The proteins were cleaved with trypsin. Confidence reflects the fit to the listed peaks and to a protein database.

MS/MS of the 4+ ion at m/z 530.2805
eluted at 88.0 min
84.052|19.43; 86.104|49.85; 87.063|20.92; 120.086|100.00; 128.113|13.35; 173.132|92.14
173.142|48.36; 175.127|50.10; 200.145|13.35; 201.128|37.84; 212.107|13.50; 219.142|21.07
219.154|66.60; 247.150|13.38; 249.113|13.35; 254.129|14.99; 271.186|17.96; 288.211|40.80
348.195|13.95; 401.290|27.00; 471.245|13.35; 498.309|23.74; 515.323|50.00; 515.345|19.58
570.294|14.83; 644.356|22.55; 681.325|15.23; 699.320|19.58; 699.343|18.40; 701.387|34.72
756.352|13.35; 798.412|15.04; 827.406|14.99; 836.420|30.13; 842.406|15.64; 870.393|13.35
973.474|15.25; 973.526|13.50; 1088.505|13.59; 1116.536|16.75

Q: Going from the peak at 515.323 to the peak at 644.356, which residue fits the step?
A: Observed 129.033, residue mass 129.043, matched to glutamate (E).

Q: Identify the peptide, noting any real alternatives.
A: SIFVEANRLDGNTGENLIR
Estimated confidence: near certain, 99%

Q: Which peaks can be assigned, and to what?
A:
173.132,a2
201.128,b2
271.186,y2-NH3
288.211,y2
348.195,b3
401.290,y3
498.309,y4-NH3
515.323,y4
644.356,y5
701.387,y6
827.406,y15-H2O++
836.420,y15++
973.526,y9
1088.505,y10

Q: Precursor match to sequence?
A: The deviation from the calculated m/z of 530.2789 is +3.0 ppm.

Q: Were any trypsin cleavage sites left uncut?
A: 1, after R8.